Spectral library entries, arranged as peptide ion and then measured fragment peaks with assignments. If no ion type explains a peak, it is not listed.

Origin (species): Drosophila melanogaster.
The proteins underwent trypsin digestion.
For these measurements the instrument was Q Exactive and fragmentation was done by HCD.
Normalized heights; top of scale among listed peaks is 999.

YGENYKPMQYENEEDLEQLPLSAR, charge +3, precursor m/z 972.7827
(101.071,80)[immonium Q] (102.055,75)[immonium E] (136.076,352)[immonium Y] (175.119,115)[y1] (183.149,33)[internal-LP-CO] (201.123,38)[internal-LS] (211.143,32)[internal-LP] (216.098,35)[internal-EN-CO] (221.092,86)[b2] (226.082,61)[internal-EN-H2O]
(240.097,30)[internal-EQ-H2O] (242.149,30)[internal-QL] (243.133,47)[internal-LE] (244.092,107)[internal-EN] (246.156,56)[y2] (258.108,43)[internal-EQ] (272.165,53)[y5++] (292.165,30)[internal-YK] (293.112,33)[internal-YE] (301.113,49)[internal-GEN]
(333.188,119)[y3] (350.134,53)[b3] (357.157,113)[internal-PMQ] (371.193,30)[internal-LEQ] (373.135,44)[internal-ENE] (436.182,33)[a4] (446.270,48)[y4] (464.177,86)[b4] (488.160,37)[internal-NEED] (520.221,35)[internal-PMQY]
(526.299,70)[y5-NH3] (543.324,999)[y5] (599.247,47)[a5] (610.213,40)[b5-NH3] (627.239,94)[b5] (656.408,297)[y6] (738.306,30)[b6-NH3] (755.334,55)[b6] (767.443,56)[y7-NH3] (784.466,320)[y7]
(895.495,31)[y8-H2O] (913.509,310)[y8] (983.426,42)[b8] (1026.595,129)[y9] (1111.484,77)[b9] (1141.620,174)[y10] (1270.665,90)[y11] (1399.704,31)[y12] (1403.594,31)[b11] (1404.593,33)[b11 13C]
(1513.743,37)[y13]
ID confidence: secure, 99%

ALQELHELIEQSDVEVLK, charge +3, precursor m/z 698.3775
(101.071,482)[immonium Q] (102.055,412)[immonium E] (110.072,831)[immonium H] (129.102,999)[y1-H2O] (130.087,387)[y1-NH3] (147.113,607)[y1] (157.134,839)[a2] (185.128,307)[b2] (260.197,335)[y2] (359.267,174)[y3]
(488.308,163)[y4] (587.380,176)[y5] (789.441,369)[y7] (821.422,401)[b7] (906.500,173)[a8] (917.487,253)[y8] (934.500,387)[b8] (1046.543,225)[y9] (1047.565,244)[b9]
ID confidence: secure, 99%